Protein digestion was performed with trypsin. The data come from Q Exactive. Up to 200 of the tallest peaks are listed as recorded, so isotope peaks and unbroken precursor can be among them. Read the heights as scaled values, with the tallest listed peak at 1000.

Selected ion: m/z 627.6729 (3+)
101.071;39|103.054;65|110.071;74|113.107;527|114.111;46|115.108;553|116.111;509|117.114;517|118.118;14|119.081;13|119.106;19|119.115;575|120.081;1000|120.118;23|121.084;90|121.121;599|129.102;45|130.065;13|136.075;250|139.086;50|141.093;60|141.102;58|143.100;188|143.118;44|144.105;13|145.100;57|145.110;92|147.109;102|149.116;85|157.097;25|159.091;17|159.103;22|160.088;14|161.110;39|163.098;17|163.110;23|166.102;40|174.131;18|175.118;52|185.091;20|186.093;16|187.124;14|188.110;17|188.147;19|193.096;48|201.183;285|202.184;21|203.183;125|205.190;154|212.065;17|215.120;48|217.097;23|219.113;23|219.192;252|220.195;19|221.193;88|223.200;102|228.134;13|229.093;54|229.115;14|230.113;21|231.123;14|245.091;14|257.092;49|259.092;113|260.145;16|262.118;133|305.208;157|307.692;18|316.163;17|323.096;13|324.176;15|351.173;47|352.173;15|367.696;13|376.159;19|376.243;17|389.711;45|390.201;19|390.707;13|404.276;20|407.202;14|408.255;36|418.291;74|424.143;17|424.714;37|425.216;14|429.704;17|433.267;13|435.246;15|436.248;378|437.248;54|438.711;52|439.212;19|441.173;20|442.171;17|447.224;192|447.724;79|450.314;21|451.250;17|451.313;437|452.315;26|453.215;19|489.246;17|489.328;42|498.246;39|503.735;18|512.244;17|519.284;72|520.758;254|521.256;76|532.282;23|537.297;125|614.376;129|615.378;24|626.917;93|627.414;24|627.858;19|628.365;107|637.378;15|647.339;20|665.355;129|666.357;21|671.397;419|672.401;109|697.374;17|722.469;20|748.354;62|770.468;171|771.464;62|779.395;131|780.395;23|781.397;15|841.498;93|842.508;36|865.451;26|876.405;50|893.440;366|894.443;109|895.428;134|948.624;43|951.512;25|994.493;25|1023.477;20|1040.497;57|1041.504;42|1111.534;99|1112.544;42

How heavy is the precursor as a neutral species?
Computed: 1879.997 Da. Method: (m/z − 1.00728) × 3.

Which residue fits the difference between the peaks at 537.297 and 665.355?
For a gap of 128.058, the match is glutamine (Q), with residue mass 128.059.

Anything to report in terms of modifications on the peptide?
Yes. Modification entry: an iTRAQ 8-plex tag on the N-terminus and an iTRAQ 8-plex tag on K11.

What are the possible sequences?
[iTRAQ8plex]-MTQNNFAVGYK[iTRAQ8plex] 0.99

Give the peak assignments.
[(101.071, "immonium Q"), (113.107, "tag reporter"), (114.111, "tag reporter"), (115.108, "tag reporter"), (116.111, "tag reporter"), (117.114, "tag reporter"), (118.118, "tag reporter"), (119.106, "tag reporter"), (119.115, "tag reporter"), (120.118, "tag reporter"), (121.121, "tag reporter"), (129.102, "internal VG-CO"), (136.075, "immonium Y"), (157.097, "internal VG"), (219.113, "internal FA"), (228.134, "internal AVG"), (229.093, "internal NN"), (230.113, "internal TQ"), (262.118, "internal NF"), (305.208, "intact tag"), (307.692, "y2 2+"), (376.159, "internal NNF"), (408.255, "a1"), (436.248, "b1"), (437.248, "b1 M+1"), (451.313, "y1"), (452.315, "y1 M+1"), (519.284, "b2-H2O"), (537.297, "b2"), (614.376, "y2"), (615.378, "y2 M+1"), (647.339, "b3-H2O"), (665.355, "b3"), (666.357, "b3 M+1"), (671.397, "y3"), (672.401, "y3 M+1"), (770.468, "y4"), (771.464, "y4 M+1"), (779.395, "b4"), (780.395, "b4 M+1"), (781.397, "b4 M+2"), (841.498, "y5"), (842.508, "y5 M+1"), (876.405, "b5-NH3"), (893.440, "b5"), (894.443, "b5 M+1"), (1023.477, "b6-NH3"), (1040.497, "b6"), (1041.504, "b6 M+1"), (1111.534, "b7"), (1112.544, "b7 M+1")]

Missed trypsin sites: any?
Zero missed sites.

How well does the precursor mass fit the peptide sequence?
The calculated m/z is 627.6765, so the error is -5.7 ppm.

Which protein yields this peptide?
Non-selective voltage-gated ion channel VDAC2 (VDAC2, R9RFL9), residues 164 to 174.

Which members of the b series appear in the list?
b1, b2, b3, b4, b5, b6 and b7.